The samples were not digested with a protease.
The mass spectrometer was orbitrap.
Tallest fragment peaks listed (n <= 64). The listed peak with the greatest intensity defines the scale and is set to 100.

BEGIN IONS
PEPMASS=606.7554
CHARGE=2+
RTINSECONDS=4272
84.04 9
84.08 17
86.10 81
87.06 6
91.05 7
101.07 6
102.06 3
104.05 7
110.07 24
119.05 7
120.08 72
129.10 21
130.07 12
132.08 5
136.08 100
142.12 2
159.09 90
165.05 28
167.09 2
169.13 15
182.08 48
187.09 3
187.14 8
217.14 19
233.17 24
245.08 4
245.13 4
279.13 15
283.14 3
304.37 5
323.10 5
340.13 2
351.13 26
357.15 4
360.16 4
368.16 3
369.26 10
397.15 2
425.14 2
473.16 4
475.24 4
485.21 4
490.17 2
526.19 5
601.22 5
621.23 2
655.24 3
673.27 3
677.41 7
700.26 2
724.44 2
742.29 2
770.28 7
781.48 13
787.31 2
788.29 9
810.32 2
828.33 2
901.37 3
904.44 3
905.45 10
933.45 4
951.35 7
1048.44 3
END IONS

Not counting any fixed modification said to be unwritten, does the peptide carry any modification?
None.

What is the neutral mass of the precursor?
(m/z − 1.00728) × 2 = 1211.496 Da.

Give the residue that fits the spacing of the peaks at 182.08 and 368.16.
Delta = 186.08; match: tryptophan (W) (residue mass 186.08).

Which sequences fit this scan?
  IMDENNQWY 95%

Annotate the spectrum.
Imm-E-H2O 84.04 | Imm-L/I 86.10 | Imm-N 87.06 | Imm-Q 101.07 | Imm-E 102.06 | Imm-M 104.05 | Imm-Y 136.08 | Imm-W 159.09 | y1+ 182.08 | a2+ 217.14 | DE internal 245.08 | b2+ 245.13 | NNQ internal 357.15 | b3+ 360.16 | y2+ 368.16 | DENN internal 473.16 | b6-NH3+ 700.26 | b7-NH3+ 828.33 | y7-NH3+ 951.35

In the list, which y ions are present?
y1 and y2.

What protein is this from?
Transcriptional regulator ATRX (ATRX, P46100), residues 256 to 264.

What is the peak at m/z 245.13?
The peak at m/z 245.13 belongs to b2+, i.e. the first 2 residues (IM), charge 1+.

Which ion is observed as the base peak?
The ion at m/z 136.08 is Imm-Y, corresponding to the immonium ion of tyrosine.